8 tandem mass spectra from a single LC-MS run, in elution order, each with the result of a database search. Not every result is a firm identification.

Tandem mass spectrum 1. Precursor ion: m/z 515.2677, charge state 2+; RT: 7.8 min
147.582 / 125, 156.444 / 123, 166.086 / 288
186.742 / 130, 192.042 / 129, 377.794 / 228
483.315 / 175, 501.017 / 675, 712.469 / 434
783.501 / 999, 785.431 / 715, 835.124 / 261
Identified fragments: none made
Best match: unassigned
Measured neutral mass: 1028.521 Da

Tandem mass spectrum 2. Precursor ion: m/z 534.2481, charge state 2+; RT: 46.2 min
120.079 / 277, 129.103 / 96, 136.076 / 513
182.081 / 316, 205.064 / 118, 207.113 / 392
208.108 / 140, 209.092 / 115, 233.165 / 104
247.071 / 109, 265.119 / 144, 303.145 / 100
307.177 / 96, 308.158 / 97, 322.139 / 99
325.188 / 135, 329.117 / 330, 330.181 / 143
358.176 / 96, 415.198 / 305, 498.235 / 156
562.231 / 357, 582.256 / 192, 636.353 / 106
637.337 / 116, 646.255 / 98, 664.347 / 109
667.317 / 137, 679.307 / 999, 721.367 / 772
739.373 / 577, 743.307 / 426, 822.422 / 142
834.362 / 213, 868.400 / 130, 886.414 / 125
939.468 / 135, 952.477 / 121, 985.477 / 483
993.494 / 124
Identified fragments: y1 +Y at 182.081; y2 +M[Oxidation] at 329.117; y5 +PYG at 646.255; y6 +P at 743.307; b3 +QPV at 325.188; b7 at 739.373; b8 +M[Oxidation] at 886.414; y2-CH4SO at 265.119; y3-CH4SO at 322.139; y5-CH4SO at 582.256; y6-CH4SO at 679.307; b2-H2O at 208.108; b2-NH3 at 209.092; b3-H2O at 307.177; b3-NH3 at 308.158; b6-H2O at 664.347; b7-H2O at 721.367; b8-H2O at 868.400; int GM[Oxidation] at 205.064; int PPY at 358.176; int PPYG at 415.198; int PPYGM[Oxidation] at 562.231; Imm-Y at 136.076
Best match: QPVPPYGM[Oxidation]Y, probability 0.99
Elemental formula: C50H70N10O14S | Monoisotopic mass: 1066.4794 Da | Precursor error: +2.1 ppm | Bonds covered: 4 of 8 | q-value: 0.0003 | Measured neutral mass: 1066.482 Da

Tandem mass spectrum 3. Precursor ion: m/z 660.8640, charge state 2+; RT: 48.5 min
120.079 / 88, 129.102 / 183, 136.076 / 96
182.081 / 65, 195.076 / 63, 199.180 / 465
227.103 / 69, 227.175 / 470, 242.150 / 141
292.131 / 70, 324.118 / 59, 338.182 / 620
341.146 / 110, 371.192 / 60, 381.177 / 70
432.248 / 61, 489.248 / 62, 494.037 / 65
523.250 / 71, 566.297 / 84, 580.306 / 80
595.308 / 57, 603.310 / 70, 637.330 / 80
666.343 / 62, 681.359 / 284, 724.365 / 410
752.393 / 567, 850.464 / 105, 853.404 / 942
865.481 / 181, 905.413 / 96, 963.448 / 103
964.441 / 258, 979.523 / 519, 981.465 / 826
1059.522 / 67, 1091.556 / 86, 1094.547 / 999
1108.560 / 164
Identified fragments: y2 +YR at 338.182; y4 +LD at 566.297; y5 +A at 637.330; y6 +S at 724.365; y7 +E at 853.404; y8 +Q at 981.465; y9 +I at 1094.547; b2 +II at 227.175; y8-H2O at 963.448; y8-NH3 at 964.441; y10-H2O^2+ at 595.308; a2 at 199.180; int IQ at 242.150; int IQE at 371.192; Imm-Y at 136.076
Best match: IIIQESALDYR, probability 0.99
Elemental formula: C59H97N15O19 | Monoisotopic mass: 1319.7085 Da | Precursor error: +3.7 ppm | Bonds covered: 7 of 10 | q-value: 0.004 | Measured neutral mass: 1319.713 Da

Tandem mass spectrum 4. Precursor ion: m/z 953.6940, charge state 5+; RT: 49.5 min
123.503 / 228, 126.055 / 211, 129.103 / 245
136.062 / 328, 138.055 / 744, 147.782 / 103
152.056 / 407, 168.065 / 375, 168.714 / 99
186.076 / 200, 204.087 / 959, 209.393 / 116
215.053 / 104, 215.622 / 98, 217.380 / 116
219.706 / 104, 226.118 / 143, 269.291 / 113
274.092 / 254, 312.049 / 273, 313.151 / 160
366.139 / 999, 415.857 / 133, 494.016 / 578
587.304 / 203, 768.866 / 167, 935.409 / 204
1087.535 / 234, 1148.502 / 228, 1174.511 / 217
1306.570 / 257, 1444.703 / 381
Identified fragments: none made
Best match: none found
Measured neutral mass: 4763.434 Da

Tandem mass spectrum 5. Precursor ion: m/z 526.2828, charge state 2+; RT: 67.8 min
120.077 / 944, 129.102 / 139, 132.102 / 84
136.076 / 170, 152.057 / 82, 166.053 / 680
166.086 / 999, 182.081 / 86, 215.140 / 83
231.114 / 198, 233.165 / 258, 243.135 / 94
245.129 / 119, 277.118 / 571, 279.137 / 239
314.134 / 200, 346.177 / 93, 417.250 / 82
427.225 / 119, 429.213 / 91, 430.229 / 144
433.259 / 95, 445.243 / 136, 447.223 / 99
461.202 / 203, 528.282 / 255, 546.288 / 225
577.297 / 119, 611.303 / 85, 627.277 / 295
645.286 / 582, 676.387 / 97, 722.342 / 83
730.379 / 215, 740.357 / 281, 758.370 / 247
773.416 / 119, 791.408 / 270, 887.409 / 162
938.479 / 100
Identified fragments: y1 +M[Oxidation] at 166.053; y2 +I at 279.137; b3 +TPF at 346.177; b4 +T at 447.223; b5 +V at 546.288; b7 +IN at 773.416; y2-CH4SO at 215.140; b4-H2O at 429.213; b5-H2O at 528.282
Best match: TPFTVINIM[Oxidation], probability 0.95
Elemental formula: C48H78N10O14S | Monoisotopic mass: 1050.5420 Da | Precursor error: +8.6 ppm | Bonds covered: 5 of 8 | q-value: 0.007 | Measured neutral mass: 1050.551 Da
Further peaks fit a co-eluting peptide: FPESPSIEF, charge 2, m/z 526.75; its peaks: y1 at 166.086; b2 at 245.129; b4 at 461.202; b6 at 645.286; b7 at 758.370; b8 at 887.409

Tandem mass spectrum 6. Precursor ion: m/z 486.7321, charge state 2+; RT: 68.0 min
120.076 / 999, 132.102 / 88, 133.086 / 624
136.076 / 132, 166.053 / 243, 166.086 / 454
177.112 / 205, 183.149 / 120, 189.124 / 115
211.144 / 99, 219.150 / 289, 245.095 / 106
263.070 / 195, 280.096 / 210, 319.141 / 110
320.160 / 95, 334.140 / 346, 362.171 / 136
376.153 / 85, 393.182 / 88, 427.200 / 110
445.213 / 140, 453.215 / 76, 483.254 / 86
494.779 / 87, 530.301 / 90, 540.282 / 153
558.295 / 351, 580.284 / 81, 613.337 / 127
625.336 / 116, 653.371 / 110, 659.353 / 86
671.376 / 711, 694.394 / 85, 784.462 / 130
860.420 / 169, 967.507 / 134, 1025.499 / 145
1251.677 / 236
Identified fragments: y1 +M[Oxidation] at 166.053; y2 +N at 280.096; y3 +L at 393.182; b3 +VFD at 362.171; y2-NH3 at 263.070; y3-NH3 at 376.153; a2 at 219.150
Best match: VFDAFLNM[Oxidation], probability 0.90
Elemental formula: C45H65N9O13S | Monoisotopic mass: 971.4423 Da | Precursor error: +7.6 ppm | Bonds covered: 4 of 7 | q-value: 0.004 | Measured neutral mass: 971.450 Da

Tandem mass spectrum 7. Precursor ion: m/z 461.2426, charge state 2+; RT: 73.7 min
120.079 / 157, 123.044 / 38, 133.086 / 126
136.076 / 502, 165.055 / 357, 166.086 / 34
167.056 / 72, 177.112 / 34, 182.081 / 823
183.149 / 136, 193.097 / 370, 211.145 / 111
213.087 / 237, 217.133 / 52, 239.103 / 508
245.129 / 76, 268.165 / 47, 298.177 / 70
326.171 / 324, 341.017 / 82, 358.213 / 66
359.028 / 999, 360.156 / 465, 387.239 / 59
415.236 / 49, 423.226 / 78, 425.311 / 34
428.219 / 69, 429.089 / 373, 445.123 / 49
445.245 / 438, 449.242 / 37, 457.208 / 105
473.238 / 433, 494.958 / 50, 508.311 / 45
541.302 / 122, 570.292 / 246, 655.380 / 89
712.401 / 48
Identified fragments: y1 +Y at 182.081; y2 +G at 239.103; y4 +PI at 449.242; b2 +FP at 245.129; b3 +D at 360.156; b4 +I at 473.238; b5 +P at 570.292; a2 at 217.133; a4 at 445.245; int IP-CO at 183.149; int IP at 211.145; int PD at 213.087; int PIG at 268.165; int PDI at 326.171; int PDIP at 423.226; Imm-F at 120.079; Imm-Y at 136.076
Best match: FPDIPIGY, probability 0.95
Elemental formula: C46H64N8O12 | Monoisotopic mass: 920.4644 Da | Precursor error: +6.8 ppm | Bonds covered: 6 of 7 | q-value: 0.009 | Measured neutral mass: 920.471 Da

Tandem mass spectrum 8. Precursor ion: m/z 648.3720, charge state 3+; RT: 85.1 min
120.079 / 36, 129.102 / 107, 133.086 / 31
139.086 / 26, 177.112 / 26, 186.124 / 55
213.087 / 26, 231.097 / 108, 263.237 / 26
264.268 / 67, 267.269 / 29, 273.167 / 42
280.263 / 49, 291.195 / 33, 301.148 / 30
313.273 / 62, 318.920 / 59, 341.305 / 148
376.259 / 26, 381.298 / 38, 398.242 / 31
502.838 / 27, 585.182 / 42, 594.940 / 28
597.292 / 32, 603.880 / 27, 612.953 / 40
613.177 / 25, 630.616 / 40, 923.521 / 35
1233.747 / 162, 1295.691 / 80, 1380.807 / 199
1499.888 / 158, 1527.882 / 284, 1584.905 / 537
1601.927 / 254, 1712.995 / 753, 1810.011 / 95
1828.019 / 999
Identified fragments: y2 +DP at 231.097; b10 at 1233.747; b11 +F at 1380.807; b12 +F at 1527.882; b13 +G at 1584.905; b14 +K at 1712.995; b15 +D at 1828.019; y2-H2O at 213.087; b15-H2O at 1810.011; a12 at 1499.888; int GK at 186.124; int GKD at 301.148; Imm-F at 120.079
Best match: IPRIRQVIQEFFGKDP, probability 0.70 or none of these, probability 0.30
Measured neutral mass: 1942.094 Da

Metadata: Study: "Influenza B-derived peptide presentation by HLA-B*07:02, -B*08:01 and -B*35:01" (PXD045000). The sample was prepared from Homo sapiens. Recorded for this sample: strain: C1R.B*35:01; material: B-lymphoblastoid cells; genotype: transfected with HLA-B*35:01; treatment: uninfected; extract: HLA class I peptides immunopurified with W6/32 antibody; fraction: pool 8. No enzymatic digestion preceded the measurement of these peptides. Source instrument: Q Exactive.